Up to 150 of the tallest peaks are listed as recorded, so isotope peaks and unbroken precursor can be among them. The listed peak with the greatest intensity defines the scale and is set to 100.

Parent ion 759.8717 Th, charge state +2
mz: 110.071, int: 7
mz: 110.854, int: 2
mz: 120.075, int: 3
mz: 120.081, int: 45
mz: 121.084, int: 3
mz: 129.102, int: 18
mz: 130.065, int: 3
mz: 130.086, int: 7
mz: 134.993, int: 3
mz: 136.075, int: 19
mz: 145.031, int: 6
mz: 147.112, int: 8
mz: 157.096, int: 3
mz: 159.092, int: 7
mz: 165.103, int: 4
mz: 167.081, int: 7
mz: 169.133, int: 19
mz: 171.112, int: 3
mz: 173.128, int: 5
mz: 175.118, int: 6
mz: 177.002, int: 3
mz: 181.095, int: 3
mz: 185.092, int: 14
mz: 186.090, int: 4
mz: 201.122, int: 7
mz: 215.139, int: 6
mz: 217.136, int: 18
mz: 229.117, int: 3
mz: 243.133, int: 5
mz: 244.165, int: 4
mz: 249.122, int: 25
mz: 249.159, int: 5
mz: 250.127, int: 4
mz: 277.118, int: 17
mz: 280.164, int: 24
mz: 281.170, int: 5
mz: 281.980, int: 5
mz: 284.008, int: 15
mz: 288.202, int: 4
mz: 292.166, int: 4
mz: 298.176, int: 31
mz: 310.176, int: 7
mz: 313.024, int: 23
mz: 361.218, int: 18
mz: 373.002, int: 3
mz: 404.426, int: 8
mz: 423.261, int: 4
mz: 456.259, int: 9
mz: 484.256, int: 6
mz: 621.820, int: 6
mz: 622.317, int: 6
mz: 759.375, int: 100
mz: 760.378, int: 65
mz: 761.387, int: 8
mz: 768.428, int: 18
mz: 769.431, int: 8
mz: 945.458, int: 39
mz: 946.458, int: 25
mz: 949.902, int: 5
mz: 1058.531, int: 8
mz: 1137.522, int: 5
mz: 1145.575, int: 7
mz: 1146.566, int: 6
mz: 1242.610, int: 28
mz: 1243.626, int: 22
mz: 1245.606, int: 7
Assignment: FQ[+0.9840]PSLWPWDSVR (confidence 99%)
Modifications: deamidation on Q2; Chemical formula: C73H99N17O19; Calculated monoisotopic mass: 1517.7303 Da; Bonds covered: 6 of 11; Observed mass: 1517.729 Da
Peak labels: 175.118 (y1); 361.218 (y3); 945.458 (y7); 1058.531 (y8); 1145.575 (y9); 1242.610 (y10); 621.820 (y10(2+)); 277.118 (b2); 249.122 (a2); 280.164 (internal PSL-H2O); 298.176 (internal PSL); 484.256 (internal PSLW); 120.081 (Imm-F); 159.092 (Imm-W); 121.084 (Imm-F iso1); 250.127 (a2 iso1); 281.170 (internal PSL-H2O iso1); 622.317 (y10(2+) iso1); 946.458 (y7 iso1)

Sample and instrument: The sample analysed here came from Homo sapiens. Peptides were generated by digestion with trypsin. Spectra were acquired by HCD fragmentation.